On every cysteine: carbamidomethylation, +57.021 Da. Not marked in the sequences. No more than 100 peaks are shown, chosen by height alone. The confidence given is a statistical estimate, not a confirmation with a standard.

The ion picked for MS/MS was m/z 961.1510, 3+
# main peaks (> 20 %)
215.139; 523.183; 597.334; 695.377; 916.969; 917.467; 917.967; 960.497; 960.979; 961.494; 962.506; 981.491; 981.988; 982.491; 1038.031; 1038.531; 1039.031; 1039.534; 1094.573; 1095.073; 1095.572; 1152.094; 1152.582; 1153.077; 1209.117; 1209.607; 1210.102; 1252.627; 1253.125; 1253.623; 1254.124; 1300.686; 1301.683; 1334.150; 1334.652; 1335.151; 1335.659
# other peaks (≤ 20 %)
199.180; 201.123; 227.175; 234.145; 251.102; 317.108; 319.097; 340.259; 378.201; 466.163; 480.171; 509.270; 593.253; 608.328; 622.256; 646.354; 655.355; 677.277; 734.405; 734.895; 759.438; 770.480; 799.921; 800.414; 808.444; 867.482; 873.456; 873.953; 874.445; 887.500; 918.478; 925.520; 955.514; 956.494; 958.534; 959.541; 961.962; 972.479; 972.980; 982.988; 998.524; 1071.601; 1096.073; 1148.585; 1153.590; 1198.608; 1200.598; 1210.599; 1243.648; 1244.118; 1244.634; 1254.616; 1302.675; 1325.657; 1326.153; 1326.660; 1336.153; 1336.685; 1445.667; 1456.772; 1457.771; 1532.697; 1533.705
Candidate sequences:
- TLYSNDLLESFMSAIRDQSLPPLDR | 99%
Mods: none; Formula: C126H201N33O42S; Calculated monoisotopic mass: 2880.4328 Da; Precursor mass error: -0.6 ppm; Explained intensity: 67%; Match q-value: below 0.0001; Neutral mass: 2880.431 Da
Annotated peaks:
| m/z | ion |
|---|---|
| 1253.13 | y22²⁺+i |
| 1334.65 | y23²⁺+i |
| 981.49 | y17²⁺ |
| 1252.63 | y22²⁺ |
| 981.99 | y17²⁺+i |
| 1038.03 | y18²⁺ |
| 1038.53 | y18²⁺+i |
| 1335.15 | y23²⁺+2i |
| 1334.15 | y23²⁺ |
| 1253.62 | y22²⁺+2i |
| 916.97 | y16²⁺ |
| 917.47 | y16²⁺+i |
| 215.14 | b2 |
| 1094.57 | y19²⁺ |
| 982.49 | y17²⁺+2i |
| 1039.03 | y18²⁺+2i |
| 1335.66 | y23²⁺+3i |
| 1095.07 | y19²⁺+i |
| 1209.12 | y21²⁺ |
| 1152.09 | y20²⁺ |
| 1254.12 | y22²⁺+3i |
| 1095.57 | y19²⁺+2i |
| 917.97 | y16²⁺+2i |
| 597.33 | y5 |
| 1039.53 | y18²⁺+3i |
| 646.35 | y11-H2O²⁺ |
| 873.95 | y15²⁺+i |
| 227.18 | int LL |
| 873.46 | y15²⁺ |
| 925.52 | y8 |
| 480.17 | int YSND |
| 982.99 | y17²⁺+3i |
| 1096.07 | y19²⁺+3i |
| 1326.66 | y23-NH3²⁺+2i |
| 799.92 | y14²⁺ |
| 972.48 | y17-H2O²⁺ |
| 734.41 | y13²⁺ |
| 199.18 | int LL-CO |
| 1326.15 | y23-NH3²⁺+i |
| 1325.66 | y23-NH3²⁺ |
| 1244.12 | y22-NH3²⁺ |
| 378.20 | b3 |
| 251.10 | int YS |
| 201.12 | int SL |
| 1200.60 | y21-NH3²⁺ |
| 677.28 | b6-NH3 |
| 317.11 | int SND |
| 972.98 | y17-H2O²⁺+i |
| 655.36 | y11²⁺ |

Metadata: The sample comes from Nasonia vitripennis. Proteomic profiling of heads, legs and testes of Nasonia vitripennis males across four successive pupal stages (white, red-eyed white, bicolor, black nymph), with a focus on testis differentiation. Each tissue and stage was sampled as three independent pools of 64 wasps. The proteins underwent trypsin digestion. The mass spectrometer was Q Exactive HF.